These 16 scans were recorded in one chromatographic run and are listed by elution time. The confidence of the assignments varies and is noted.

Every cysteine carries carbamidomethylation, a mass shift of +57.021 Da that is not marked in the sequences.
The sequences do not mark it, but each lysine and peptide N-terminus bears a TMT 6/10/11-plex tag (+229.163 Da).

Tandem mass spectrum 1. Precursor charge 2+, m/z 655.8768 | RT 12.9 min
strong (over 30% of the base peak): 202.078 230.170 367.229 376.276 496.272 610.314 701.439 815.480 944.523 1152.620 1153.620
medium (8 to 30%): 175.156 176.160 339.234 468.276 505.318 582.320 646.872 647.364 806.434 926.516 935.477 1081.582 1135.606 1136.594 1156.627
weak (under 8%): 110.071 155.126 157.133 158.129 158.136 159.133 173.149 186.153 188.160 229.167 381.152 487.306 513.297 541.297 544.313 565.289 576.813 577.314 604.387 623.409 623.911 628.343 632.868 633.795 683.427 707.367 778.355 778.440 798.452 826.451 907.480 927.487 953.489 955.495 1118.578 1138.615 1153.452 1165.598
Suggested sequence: HENPVEK - 95%
Mass error: -0.4 ppm | Residues the ladder does not order: none
Ions assigned:
mz,ion
230.170,intact tag
701.439,y4
610.314,b3
815.480,y5
367.229,b1
496.272,b2
944.523,y6
376.276,y1
505.318,y2
935.477,b6
647.364,precursor-NH3(2+)
339.234,a1
806.434,b5
646.872,precursor-H2O(2+)
582.320,a3
468.276,a2
926.516,y6-H2O
604.387,y3
798.452,y5-NH3
707.367,b4
778.440,a5
907.480,a6
683.427,y4-H2O
110.071,immonium H
487.306,y2-H2O

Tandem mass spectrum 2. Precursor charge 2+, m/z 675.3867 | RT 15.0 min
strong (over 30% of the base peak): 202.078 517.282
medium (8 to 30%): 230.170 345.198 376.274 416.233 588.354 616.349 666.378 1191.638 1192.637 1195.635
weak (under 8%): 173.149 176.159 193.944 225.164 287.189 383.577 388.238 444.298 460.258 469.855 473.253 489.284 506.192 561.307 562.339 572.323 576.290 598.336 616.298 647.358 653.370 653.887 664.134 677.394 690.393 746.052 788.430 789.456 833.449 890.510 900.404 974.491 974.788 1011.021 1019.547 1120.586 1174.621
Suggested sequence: TETVQGEK - 90%
Mass error: -1.1 ppm | Source protein: Histidine kinase (EG352_09435, A0AAD1DXX6) | Protein positions: 485-492 | Residues the ladder does not order: G6-E7
Ions assigned:
mz,ion
230.170,intact tag
666.378,precursor-H2O(2+)
376.274,y1
690.393,y4
562.339,y3
788.430,b5
561.307,b3
460.258,b2
789.456,y5
974.491,b7
890.510,y6
1019.547,y7

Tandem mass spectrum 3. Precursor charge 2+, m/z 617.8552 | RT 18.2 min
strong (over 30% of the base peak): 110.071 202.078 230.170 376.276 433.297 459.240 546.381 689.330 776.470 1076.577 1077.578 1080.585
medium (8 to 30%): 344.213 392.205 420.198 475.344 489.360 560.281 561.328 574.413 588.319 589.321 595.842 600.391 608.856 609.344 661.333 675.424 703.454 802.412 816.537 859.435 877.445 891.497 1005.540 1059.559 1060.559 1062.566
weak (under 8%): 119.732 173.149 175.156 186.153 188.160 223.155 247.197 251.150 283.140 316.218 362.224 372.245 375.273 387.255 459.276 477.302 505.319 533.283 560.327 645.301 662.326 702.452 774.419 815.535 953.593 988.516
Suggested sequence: NDTELGK - 95%
Mass error: -1.0 ppm | Residues the ladder does not order: none
Ions assigned:
mz,ion
230.170,intact tag
459.240,b2
376.276,y1
776.470,y5
689.330,b4
433.297,y2
546.381,y3
609.344,precursor-NH3(2+)
802.412,b5
608.856,precursor-H2O(2+)
344.213,b1
891.497,y6
675.424,y4
661.333,a4
859.435,b6
774.419,a5
316.218,a1

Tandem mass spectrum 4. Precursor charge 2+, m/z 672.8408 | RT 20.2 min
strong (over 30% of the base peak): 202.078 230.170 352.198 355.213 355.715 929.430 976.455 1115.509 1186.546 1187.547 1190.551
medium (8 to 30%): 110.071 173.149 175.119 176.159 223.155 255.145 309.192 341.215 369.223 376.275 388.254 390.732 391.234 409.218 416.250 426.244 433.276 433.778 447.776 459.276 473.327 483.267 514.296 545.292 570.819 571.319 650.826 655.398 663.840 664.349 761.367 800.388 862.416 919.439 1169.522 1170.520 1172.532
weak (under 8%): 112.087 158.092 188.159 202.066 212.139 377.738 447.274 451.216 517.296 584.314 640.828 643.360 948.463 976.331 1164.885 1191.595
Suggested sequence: WEESTGGPPR - 95%
Mass error: -0.2 ppm | Residues the ladder does not order: E3-S4
Ions assigned:
mz,ion
230.170,intact tag
976.455,b7
352.198,y3-NH3
929.430,y9
800.388,y8
545.292,b2
416.250,b1
255.145,y2-NH3
919.439,b6
761.367,b4
175.119,y1
388.254,a1
483.267,y5
409.218,y4-NH3
663.840,precursor-H2O(2+)
369.223,y3
862.416,b5
426.244,y4
517.296,a2
158.092,y1-NH3
112.087,immonium R-NH3
584.314,y6
948.463,a7

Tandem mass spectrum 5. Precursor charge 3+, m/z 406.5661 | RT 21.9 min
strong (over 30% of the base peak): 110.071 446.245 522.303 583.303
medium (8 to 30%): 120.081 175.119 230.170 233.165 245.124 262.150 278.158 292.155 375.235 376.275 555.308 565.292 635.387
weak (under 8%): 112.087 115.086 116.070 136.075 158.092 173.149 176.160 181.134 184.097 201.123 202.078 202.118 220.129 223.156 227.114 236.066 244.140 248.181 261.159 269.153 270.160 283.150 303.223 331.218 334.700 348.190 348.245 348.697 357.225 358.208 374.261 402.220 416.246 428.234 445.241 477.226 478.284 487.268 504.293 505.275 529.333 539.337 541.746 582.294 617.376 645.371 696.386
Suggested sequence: TDHIFISR - 98%
Mass error: -0.2 ppm | Residues the ladder does not order: none
Ions assigned:
mz,ion
446.245,b2
522.303,y4
110.071,immonium H
583.303,b3
292.155,b3(2+)
375.235,y3
555.308,a3
175.119,y1
635.387,y5
233.165,int. IF-CO
245.124,y2-NH3
120.081,immonium F
230.170,intact tag
262.150,y2
565.292,b3-H2O
261.159,int. IF
158.092,y1-NH3
283.150,b3-H2O(2+)
331.218,b1
504.293,y4-H2O
358.208,y3-NH3
505.275,y4-NH3
348.697,b4(2+)
112.087,immonium R-NH3
428.234,b2-H2O
357.225,y3-H2O
303.223,a1
348.190,int. FIS
201.123,int. IS
696.386,b4
617.376,y5-H2O
244.140,y2-H2O

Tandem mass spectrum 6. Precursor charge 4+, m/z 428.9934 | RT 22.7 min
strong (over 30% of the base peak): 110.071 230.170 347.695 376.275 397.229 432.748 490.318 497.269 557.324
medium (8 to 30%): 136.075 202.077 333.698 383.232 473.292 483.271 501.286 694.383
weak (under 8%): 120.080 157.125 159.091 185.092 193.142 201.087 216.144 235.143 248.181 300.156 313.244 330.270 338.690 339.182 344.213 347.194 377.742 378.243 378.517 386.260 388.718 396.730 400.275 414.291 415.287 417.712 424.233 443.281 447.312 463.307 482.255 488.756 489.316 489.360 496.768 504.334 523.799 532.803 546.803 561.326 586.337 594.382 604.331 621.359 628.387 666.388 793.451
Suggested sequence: NVNHVAEVMNK - 99%
Mass error: -0.0 ppm | Source protein: PRTase ComF-like (EU348_14685, A0A411DPX1) | Protein positions: 197-207 | Residues the ladder does not order: none
Ions assigned:
mz,ion
347.695,b4(2+)
497.269,b7(2+)
490.318,y2
376.275,y1
432.748,b6(2+)
397.229,b5(2+)
110.071,immonium H
230.170,intact tag
557.324,b3
694.383,b4
473.292,y2-NH3
501.286,y7-H2O(2+)
546.803,b8(2+)
621.359,y3
793.451,b5
604.331,y3-NH3
488.756,b7-NH3(2+)
443.281,b2
666.388,a4
424.233,y9(3+)
344.213,b1
339.182,b4-NH3(2+)
388.718,b5-NH3(2+)
300.156,int. VAE
338.690,b4-H2O(2+)
201.087,int. AE
415.287,a2

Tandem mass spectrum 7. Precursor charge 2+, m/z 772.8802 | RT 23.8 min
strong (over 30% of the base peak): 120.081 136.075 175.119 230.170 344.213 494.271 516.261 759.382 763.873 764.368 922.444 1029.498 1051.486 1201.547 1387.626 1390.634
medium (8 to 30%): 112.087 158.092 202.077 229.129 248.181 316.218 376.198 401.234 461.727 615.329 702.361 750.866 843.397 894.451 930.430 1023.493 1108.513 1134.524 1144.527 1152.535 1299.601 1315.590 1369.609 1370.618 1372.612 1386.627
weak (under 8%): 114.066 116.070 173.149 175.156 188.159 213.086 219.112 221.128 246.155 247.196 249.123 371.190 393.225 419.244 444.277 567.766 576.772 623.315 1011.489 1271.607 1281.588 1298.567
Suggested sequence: NGDVSGYETFAR - 99%
Mass error: -0.7 ppm | Residues the ladder does not order: none
Ions assigned:
mz,ion
516.261,b3
1029.498,y9
175.119,y1
230.170,intact tag
759.382,b6
764.368,precursor-NH3(2+)
1051.486,b8
120.081,immonium F
494.271,y4
136.075,immonium Y
1201.547,y11
763.873,precursor-H2O(2+)
344.213,b1
922.444,b7
1152.535,b9
615.329,b4
930.430,y8
702.361,b5
229.129,y2-NH3
1134.524,b9-H2O
158.092,y1-NH3
894.451,a7
376.198,y3-NH3
843.397,y7
1299.601,b10
1144.527,y10
316.218,a1
112.087,immonium R-NH3
1023.493,a8
401.234,b2
393.225,y3
246.155,y2
623.315,y5
1271.607,a10
221.128,int. TF-CO
1281.588,b10-H2O
249.123,int. TF
219.112,int. FA
1011.489,y9-H2O

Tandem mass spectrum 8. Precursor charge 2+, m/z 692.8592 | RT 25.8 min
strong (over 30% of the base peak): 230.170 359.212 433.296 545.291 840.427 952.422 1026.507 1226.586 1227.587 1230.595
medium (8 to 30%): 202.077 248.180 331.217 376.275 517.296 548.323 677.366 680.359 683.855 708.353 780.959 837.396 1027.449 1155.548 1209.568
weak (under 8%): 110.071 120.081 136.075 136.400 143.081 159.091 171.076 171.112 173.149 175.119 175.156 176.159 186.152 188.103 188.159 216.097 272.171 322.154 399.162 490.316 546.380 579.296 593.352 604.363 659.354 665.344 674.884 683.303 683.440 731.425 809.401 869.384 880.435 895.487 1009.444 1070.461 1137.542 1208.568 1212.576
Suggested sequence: EWYEDGK - 95%
Mass error: -2.7 ppm | Residues the ladder does not order: none
Ions assigned:
mz,ion
433.296,y2
230.170,intact tag
952.422,b5
359.212,b1
1026.507,y6
840.427,y5
545.291,b2
331.217,a1
677.366,y4
548.323,y3
837.396,b4
708.353,b3
517.296,a2
376.275,y1
683.855,precursor-H2O(2+)
680.359,a3
1009.444,b6
809.401,a4
659.354,y4-H2O
159.091,immonium W
136.075,immonium Y

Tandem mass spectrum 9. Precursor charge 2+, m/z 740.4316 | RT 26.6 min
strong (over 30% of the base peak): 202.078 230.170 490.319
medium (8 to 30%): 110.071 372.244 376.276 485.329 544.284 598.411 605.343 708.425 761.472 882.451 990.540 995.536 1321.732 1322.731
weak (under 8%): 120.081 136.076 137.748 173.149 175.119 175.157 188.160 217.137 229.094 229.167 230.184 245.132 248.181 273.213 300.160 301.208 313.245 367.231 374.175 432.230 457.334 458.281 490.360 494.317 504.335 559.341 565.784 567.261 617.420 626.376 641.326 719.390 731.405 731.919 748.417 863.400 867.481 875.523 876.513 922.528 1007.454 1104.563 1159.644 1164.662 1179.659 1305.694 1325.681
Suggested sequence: AALIYNDNK - 60%; AALIYNNDK - 15%; another sequence or form - 25%
The order of two neighbouring residues is in doubt.
Ions assigned, taking the likeliest candidate:
mz,ion
230.170,intact tag
490.319,y2
485.329,b3
376.276,y1
598.411,b4
990.540,b7
882.451,y5
605.343,y3
372.244,b2
995.536,y6
761.472,b5
301.208,b1
731.919,precursor-NH3(2+)
719.390,y4
875.523,b6
457.334,a3
136.076,immonium Y
1179.659,y8
273.213,a1

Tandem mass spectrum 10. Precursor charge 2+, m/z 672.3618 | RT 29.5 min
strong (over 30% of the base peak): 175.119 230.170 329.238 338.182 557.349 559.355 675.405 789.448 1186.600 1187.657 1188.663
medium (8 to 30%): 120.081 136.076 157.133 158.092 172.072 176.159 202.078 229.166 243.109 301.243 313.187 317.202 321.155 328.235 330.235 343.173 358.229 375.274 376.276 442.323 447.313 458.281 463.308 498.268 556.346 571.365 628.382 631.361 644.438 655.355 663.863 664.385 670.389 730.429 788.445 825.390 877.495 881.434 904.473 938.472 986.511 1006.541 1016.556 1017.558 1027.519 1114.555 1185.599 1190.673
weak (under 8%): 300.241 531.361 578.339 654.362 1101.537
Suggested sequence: SVSQVFEYR - 90%
Mass error: +0.5 ppm | Source protein: Gliding motility protein GldM (EG352_19755, A0AAD0Z2L6) | Protein positions: 414-422 | Residues the ladder does not order: V2-Q4
Ions assigned:
mz,ion
230.170,intact tag
175.119,y1
338.182,y2
136.076,immonium Y
631.361,b4
1006.541,b7
730.429,b5
158.092,y1-NH3
120.081,immonium F
877.495,b6
321.155,y2-NH3
1027.519,y8
317.202,b1

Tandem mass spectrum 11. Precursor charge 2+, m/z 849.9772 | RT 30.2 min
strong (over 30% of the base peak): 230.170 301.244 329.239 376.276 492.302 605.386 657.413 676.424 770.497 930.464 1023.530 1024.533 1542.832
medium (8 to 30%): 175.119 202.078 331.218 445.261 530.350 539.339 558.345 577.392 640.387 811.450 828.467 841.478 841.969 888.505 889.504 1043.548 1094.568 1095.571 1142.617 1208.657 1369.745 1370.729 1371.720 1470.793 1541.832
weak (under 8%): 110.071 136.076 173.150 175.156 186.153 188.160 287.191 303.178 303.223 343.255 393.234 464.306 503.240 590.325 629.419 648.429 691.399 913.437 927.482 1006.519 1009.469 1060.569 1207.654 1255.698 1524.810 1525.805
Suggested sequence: VYLAPDGNTYK - 98%
Mass error: +0.3 ppm | Source protein: Uncharacterized protein (EU348_09870, A0A411DM77) | Protein positions: 31-41 | Residues the ladder does not order: P5-D6, G7-N8
Ions assigned:
mz,ion
230.170,intact tag
492.302,b2
605.386,b3
329.239,b1
676.424,b4
1023.530,y7
376.276,y1
301.244,a1
811.450,y5
1094.568,y8
539.339,y2
889.504,b6 iso1
888.505,b6
640.387,y3
577.392,a3
464.306,a2
1207.654,y9
136.076,immonium Y
648.429,a4

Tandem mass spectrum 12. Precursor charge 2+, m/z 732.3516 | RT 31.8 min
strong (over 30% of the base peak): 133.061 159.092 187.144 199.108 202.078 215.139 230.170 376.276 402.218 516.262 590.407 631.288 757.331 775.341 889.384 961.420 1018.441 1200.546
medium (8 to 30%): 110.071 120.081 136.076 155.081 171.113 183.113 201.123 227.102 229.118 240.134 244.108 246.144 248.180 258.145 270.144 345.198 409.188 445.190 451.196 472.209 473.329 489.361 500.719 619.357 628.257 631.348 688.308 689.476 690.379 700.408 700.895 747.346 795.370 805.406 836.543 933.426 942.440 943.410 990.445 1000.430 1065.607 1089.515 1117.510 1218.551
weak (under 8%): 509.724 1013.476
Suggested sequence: unknown

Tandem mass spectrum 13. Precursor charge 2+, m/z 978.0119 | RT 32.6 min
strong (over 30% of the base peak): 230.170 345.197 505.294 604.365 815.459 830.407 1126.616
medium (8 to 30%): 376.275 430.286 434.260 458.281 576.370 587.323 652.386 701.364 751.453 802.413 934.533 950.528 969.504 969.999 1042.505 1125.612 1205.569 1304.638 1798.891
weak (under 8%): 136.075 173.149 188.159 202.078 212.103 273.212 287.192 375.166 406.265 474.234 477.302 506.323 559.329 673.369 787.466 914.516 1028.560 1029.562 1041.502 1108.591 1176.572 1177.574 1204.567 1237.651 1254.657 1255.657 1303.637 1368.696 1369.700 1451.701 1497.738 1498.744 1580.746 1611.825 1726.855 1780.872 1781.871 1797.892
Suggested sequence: DIENEPNYVFEK - 99%
Mass error: +0.2 ppm | Residues the ladder does not order: F10-E11
Ions assigned:
mz,ion
230.170,intact tag
830.407,b5
345.197,b1
376.275,y1
652.386,y3
969.999,precursor-NH3(2+) iso1
1125.612,y7
587.323,b3
701.364,b4
802.413,a5
458.281,b2
969.504,precursor-NH3(2+)
751.453,y4
1205.569,b8 iso1
430.286,a2
1042.505,b7 iso1
1041.502,b7
1204.567,b8
375.166,int. PNY
914.516,y5
559.329,a3
1303.637,b9
136.075,immonium Y
1177.574,a8 iso1
673.369,a4
1176.572,a8
1368.696,y9
1254.657,y8
474.234,int. PNYV
1497.738,y10
1028.560,y6
1108.591,y7-NH3

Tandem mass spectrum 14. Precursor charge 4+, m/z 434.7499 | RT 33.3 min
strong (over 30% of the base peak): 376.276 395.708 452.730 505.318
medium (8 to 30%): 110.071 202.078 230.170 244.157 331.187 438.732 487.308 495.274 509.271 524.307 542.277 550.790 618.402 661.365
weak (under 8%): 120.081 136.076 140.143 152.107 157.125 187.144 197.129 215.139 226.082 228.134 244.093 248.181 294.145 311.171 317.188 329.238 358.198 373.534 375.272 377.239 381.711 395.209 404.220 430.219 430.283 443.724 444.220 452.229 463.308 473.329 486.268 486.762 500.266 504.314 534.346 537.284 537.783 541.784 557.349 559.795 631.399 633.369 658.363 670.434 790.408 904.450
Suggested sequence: FFHENLTIEK - 99%
Mass error: -0.3 ppm | Residues the ladder does not order: none
Ions assigned:
mz,ion
452.730,b5(2+)
376.276,y1
505.318,y2
395.708,b4(2+)
550.790,b7-H2O(2+)
331.187,b3(2+)
110.071,immonium H
487.308,y2-H2O
524.307,b2
509.271,b6(2+)
661.365,b3
230.170,intact tag
244.157,y2-H2O(2+)
618.402,y3
790.408,b4
120.081,immonium F
443.724,b5-H2O(2+)
377.239,b1
444.220,b5-NH3(2+)
904.450,b5
559.795,b7(2+)
633.369,a3
244.093,int. EN
215.139,int. LT
187.144,int. LT-CO
226.082,int. EN-H2O
500.266,b6-H2O(2+)
228.134,int. NL
197.129,int. LT-H2O

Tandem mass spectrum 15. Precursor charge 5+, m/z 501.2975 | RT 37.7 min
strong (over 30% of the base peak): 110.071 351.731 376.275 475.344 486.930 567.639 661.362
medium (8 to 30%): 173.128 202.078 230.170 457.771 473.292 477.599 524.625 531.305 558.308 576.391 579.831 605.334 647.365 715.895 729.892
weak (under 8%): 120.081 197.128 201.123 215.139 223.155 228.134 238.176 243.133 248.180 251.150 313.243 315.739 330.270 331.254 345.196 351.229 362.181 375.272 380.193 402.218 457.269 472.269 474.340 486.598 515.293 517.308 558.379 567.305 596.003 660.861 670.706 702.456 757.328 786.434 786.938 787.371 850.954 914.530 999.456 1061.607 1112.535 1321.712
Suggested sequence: KDPDFPYHIEIITVK - 98%
Mass error: +0.4 ppm | Source protein: Uncharacterized protein (EU348_03280, A0A411DIZ5) | Protein positions: 182-196 | Residues the ladder does not order: K1-D2, P3-D4
Ions assigned:
mz,ion
376.275,y1
661.362,b7(2+)
567.639,b10(3+)
110.071,immonium H
486.930,b8(3+)
351.731,b2(2+)
475.344,y2
457.771,b4(2+)
729.892,b8(2+)
576.391,y3
230.170,intact tag
531.305,b5(2+)
524.625,b9(3+)
605.334,b11(3+)
173.128,int. TV-CO
579.831,b6(2+)
120.081,immonium F
243.133,int. IE
238.176,y2(2+)
850.954,b10(2+)
702.456,b2
215.139,int. IT
380.193,int. HIE
201.123,int. TV
757.328,int. PDFPYH
558.379,y3-H2O
786.938,b9(2+) iso1
251.150,int. HI
914.530,b4
1061.607,b5
362.181,int. HIE-H2O
786.434,b9(2+)
1321.712,b7
223.155,int. HI-CO
457.269,int. EIIT
197.128,int. IT-H2O

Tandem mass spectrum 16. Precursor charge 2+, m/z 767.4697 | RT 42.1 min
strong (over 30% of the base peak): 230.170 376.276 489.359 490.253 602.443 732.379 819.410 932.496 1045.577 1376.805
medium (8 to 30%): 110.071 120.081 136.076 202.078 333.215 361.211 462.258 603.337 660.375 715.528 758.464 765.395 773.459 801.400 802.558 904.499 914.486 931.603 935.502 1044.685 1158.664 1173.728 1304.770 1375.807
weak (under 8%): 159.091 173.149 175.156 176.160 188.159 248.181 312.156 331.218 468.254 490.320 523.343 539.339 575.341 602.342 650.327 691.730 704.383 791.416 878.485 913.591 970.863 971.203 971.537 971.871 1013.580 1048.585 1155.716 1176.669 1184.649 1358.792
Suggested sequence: MEIESILLK - 99%
Mass error: -0.3 ppm | Source protein: Aldehyde dehydrogenase (EU348_07580, A0A411DL05) | Protein positions: 1-9 | Residues the ladder does not order: none
Ions assigned:
mz,ion
230.170,intact tag
376.276,y1
490.253,b2
1045.577,b7
819.410,b5
932.496,b6
602.443,y3
732.379,b4
489.359,y2
802.558,y5
361.211,b1
603.337,b3
1158.664,b8
931.603,y6
1044.685,y7
904.499,a6
1173.728,y8
758.464,precursor-H2O(2+)
914.486,b6-H2O
333.215,a1
462.258,a2
715.528,y4
801.400,b5-H2O
575.341,a3
704.383,a4
791.416,a5
913.591,y6-H2O
1155.716,y8-H2O

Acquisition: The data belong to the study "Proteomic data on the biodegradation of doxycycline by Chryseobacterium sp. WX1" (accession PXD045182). Organism(s): Chryseobacterium sp. P567. Conditions of this sample: strain: WX1; material: cells; time: 24 h; medium: doxycycline degradation medium. Proteolysis: trypsin. Mass spectrometer: Orbitrap Exploris 480. Fragmentation method: HCD.